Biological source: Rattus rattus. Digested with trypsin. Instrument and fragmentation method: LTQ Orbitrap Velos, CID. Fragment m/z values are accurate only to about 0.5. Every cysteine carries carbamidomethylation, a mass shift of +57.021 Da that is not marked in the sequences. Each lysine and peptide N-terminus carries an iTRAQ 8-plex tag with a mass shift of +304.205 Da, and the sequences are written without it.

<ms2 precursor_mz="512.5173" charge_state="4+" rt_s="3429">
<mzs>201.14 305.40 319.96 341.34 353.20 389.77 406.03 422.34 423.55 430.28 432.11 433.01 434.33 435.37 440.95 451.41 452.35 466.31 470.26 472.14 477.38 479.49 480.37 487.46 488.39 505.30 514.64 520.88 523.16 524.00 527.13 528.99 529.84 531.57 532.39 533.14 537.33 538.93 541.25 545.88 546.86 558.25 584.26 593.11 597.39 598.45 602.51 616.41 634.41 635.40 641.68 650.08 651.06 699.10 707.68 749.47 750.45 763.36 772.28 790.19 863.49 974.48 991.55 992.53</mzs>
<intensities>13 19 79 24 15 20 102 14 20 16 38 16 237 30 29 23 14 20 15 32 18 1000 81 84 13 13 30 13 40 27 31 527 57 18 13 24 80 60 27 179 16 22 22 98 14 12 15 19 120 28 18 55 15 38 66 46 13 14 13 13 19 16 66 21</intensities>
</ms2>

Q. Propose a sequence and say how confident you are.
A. EAEDNQVFGDLPRPR
ID confidence: 0.99
Other possibilities: none close

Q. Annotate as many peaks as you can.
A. 406.03 -> y7^2+, 479.49 -> y8^2+, 528.99 -> y9^2+, 593.11 -> y10^2+, 650.08 -> y11^2+, 707.68 -> y12^2+, 434.33 -> b1, 634.41 -> b3, 749.47 -> b4, 991.55 -> b6, 545.88 -> b7^2+, 487.46 -> b2-H2O or b6-H2O^2+, 435.37 -> b1 M+1, 635.40 -> b3 M+1, 750.45 -> b4 M+1, 992.53 -> b6 M+1

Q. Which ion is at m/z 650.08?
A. m/z 650.08 is assigned as y11^2+, that is, the last 11 residues (NQVFGDLPRPR), charge 2+.